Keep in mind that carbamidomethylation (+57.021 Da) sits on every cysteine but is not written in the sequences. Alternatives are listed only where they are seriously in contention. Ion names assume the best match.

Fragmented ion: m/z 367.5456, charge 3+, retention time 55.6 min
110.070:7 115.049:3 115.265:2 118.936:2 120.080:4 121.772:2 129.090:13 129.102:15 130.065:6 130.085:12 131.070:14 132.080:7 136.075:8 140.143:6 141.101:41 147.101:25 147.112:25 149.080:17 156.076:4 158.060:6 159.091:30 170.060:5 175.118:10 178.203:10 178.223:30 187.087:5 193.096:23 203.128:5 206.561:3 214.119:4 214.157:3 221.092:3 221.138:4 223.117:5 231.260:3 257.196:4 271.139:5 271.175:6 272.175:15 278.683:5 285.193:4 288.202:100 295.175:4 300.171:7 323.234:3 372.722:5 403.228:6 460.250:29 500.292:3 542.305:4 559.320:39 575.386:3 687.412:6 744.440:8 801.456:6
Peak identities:
| m/z | ion |
|---|---|
| 175.118 | y1 +R |
| 288.202 | y2 +L |
| 403.228 | y3 +D |
| 460.250 | y4 +G |
| 559.320 | y5 +V |
| 801.456 | y6 +K(gg) |
| 300.171 | b2 +IW |
| 542.305 | b3 +K(gg) |
| 271.175 | y2-NH3 |
| 272.175 | a2 |
| 159.091 | Imm-W |
Peptide: IWK(gg)VGDLR
ID confidence: 99%
Modifications: a diglycine remnant of ubiquitin on K3 | Chemical formula: C50H81N15O13 | Backbone bonds with an ion: 6 of 7 | Residues whose order the peaks leave open: I1-W2

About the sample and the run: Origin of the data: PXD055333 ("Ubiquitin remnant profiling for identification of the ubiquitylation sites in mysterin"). The sample derives from Homo sapiens. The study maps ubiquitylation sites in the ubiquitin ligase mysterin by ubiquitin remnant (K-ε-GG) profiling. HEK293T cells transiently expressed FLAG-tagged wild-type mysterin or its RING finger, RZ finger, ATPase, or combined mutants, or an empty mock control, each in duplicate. Experimental condition: strain: HEK293T; material: cells; genotype: mysterin RING finger mutant (H4014N) overexpression; extract: K-ε-GG ubiquitin remnant peptide enrichment. Digested with trypsin. MS instrument: Orbitrap Fusion Lumos | fragmentation: HCD.